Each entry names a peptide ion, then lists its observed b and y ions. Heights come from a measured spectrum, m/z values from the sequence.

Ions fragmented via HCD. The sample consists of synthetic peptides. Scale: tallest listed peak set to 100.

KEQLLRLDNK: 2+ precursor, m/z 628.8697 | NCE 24
147.113(6) y1
258.145(4) b2
261.156(60) y2
376.183(4) y3
386.203(3) b3
489.267(3) y4
498.795(7) b8++
499.287(6) b4
500.301(7) y8++
555.817(17) b9++
564.822(100) y9++
612.372(4) b5
645.368(9) y5
758.452(8) y6
768.473(4) b6
871.536(7) y7
881.557(3) b7
996.584(41) b8
999.595(15) y8
1110.627(5) b9
1128.637(15) y9

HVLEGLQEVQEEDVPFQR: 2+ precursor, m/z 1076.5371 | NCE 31
175.119(12) y1
237.135(100) b2
303.178(5) y2
350.219(23) b3
450.246(5) y3
479.261(20) b4
536.283(13) b5
547.299(71) y4
646.367(82) y5
649.367(20) b6
761.394(11) y6
777.425(13) b7
890.437(12) y7
906.468(18) b8
1005.536(15) b9
1019.479(13) y8
1133.595(5) b10
1147.538(23) y9
1246.606(25) y10
1262.638(3) b11
1375.649(22) y11
1391.680(2) b12
1503.707(21) y12
1506.707(10) b13
1605.776(11) b14
1616.792(8) y13
1673.813(27) y14
1802.856(18) y15
1915.940(37) y16

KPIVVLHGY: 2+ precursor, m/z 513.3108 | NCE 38
182.081(13) y1
226.155(13) b2
239.103(10) y2
339.239(11) b3
376.162(100) y3
394.263(4) b7++
422.774(5) b8++
438.307(9) b4
489.246(25) y4
537.376(12) b5
588.314(19) y5
650.460(35) b6
687.382(36) y6
787.519(2) b7
800.466(16) y7
897.519(20) y8

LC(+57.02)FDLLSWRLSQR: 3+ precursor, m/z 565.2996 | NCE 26
274.122(19) b2
466.757(3) y7++
523.299(4) y8++
579.841(8) y9++
637.354(15) y10++
710.888(100) y11++
790.904(34) y12++

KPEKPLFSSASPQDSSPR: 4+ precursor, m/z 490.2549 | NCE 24
175.119(1) y1
226.155(2) b2
272.172(6) y2
281.135(2) y5++
355.198(2) b3
359.204(12) y3
393.691(31) y7++
423.899(3) b12+++
446.236(33) y4
464.269(2) b8++
466.586(2) b13+++
504.928(2) b14+++
507.785(3) b9++
543.303(18) b10++
561.263(80) y5
586.819(100) b11++
635.346(6) b12++
689.321(9) y6
699.375(5) b13++
756.888(3) b14++
786.374(2) y7
927.530(1) b8
1172.631(1) b11

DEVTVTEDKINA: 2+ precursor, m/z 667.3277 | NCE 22
204.098(41) y2
245.077(81) b2
317.182(4) y3
344.145(50) b3
445.193(40) b4
445.277(3) y4
495.759(5) y9++
509.240(2) b9++
544.261(16) b5
545.293(14) y10++
560.304(14) y5
565.782(3) b10++
622.804(17) b11++
645.309(11) b6
689.346(21) y6
774.352(3) b7
790.394(100) y7
889.463(30) y8
990.510(55) y9
1017.474(7) b9
1089.579(8) y10
1130.558(32) b10